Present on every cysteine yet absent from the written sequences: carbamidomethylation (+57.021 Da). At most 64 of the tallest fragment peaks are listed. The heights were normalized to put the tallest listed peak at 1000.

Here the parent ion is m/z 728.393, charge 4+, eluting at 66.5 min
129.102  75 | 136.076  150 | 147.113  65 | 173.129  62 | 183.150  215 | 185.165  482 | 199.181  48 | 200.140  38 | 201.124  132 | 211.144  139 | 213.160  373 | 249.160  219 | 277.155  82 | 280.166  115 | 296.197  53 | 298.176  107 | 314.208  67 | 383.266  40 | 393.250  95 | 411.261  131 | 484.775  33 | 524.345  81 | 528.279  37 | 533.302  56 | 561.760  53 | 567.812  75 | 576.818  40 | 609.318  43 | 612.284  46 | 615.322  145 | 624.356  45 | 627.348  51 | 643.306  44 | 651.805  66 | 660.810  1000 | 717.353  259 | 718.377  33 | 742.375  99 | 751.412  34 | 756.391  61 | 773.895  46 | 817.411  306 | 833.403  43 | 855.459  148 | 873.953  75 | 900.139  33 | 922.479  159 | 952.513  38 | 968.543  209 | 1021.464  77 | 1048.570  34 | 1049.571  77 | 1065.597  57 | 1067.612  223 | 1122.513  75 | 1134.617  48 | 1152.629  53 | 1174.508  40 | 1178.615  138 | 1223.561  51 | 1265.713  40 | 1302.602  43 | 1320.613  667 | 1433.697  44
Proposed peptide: VLIDNGKIDVPLSIIPTTGMDKEENAK
Match probability: 0.99
Mods: none
Molecular formula: C127H216N32O43S
Calculated monoisotopic mass: 2909.5420 Da
Intensity explained: 75%
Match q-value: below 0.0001
Species: Sulfurospirillum multivorans
Residues whose order the peaks leave open: V1-L2, I3-D9, G19-M20, K22-A26
Peak assignments:
mz,ion
660.810,y12^2
1320.613,y12
185.165,a2
213.160,b2
817.411,y15^2
717.353,y13^2
1067.612,b10
183.150,int. PL-CO
968.543,b9
922.479,y17^2
615.322,y17^3
211.144,int. PL
201.124,y2-NH3
411.261,int. PLSI
280.166,int. PLS-H2O
298.176,int. PLS
524.345,int. PLSII
1021.464,y9
129.102,y1-H2O
1122.513,y10
873.953,y16^2
314.208,int. LSI
651.805,y12-H2O^2
147.113,y1
1152.629,b22-NH3^2
561.760,y10^2
296.197,int. LSI-H2O
1223.561,y11
612.284,y11^2
773.895,y14^2
1433.697,y13
1302.602,y12-H2O
833.403,y7
200.140,y2-H2O
484.775,b9^2
718.377,y6
900.139,y25^3

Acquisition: Species in the dataset: Sulfurospirillum multivorans and Sulfurospirillum cavolei NBRC 109482. Conditions of this sample: material: cells; extract: crude extract, short SDS gel cleanup. The digesting enzyme was trypsin. Recorded with HCD fragmentation (instrument: Orbitrap Fusion).